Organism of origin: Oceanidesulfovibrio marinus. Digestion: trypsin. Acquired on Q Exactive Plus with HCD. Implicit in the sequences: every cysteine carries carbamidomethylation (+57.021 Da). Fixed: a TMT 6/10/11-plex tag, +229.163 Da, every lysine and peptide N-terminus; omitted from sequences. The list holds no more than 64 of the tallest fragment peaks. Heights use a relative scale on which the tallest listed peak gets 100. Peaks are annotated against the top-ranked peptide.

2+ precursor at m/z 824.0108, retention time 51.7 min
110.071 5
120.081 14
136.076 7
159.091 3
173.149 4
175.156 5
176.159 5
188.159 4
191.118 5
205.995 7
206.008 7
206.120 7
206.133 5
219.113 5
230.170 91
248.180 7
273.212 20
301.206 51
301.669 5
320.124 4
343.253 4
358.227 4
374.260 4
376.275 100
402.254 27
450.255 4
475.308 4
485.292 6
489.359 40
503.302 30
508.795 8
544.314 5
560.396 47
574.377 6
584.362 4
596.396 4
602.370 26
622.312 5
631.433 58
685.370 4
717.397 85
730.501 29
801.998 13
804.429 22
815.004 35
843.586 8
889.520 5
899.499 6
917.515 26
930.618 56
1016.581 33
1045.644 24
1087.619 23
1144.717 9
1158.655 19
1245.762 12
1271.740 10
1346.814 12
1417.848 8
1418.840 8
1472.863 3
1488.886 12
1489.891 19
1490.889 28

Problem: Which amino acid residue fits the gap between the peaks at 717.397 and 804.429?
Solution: The gap comes to 87.032. The residue that fits is serine (S), residue mass 87.032.

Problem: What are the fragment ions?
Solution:
376.275: y1
230.170: cleaved tag
717.397: b5
631.433: y4
930.618: y7
301.206: b1
560.396: y3
489.359: y2
815.004: prec-18^2
1016.581: b8
503.302: b3
730.501: y5
402.254: b2
917.515: b7
602.370: b4
1045.644: y8
1087.619: b9
804.429: b6
273.212: a1
1158.655: b10
1346.814: y11
1245.762: y10
1271.740: b11
1144.717: y9
843.586: y6
574.377: a4
485.292: b3-18
899.499: b7-18
889.520: a7
374.260: a2
584.362: b4-18
475.308: a3

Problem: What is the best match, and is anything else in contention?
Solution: {"ATTVDSLVAALK": "99%"}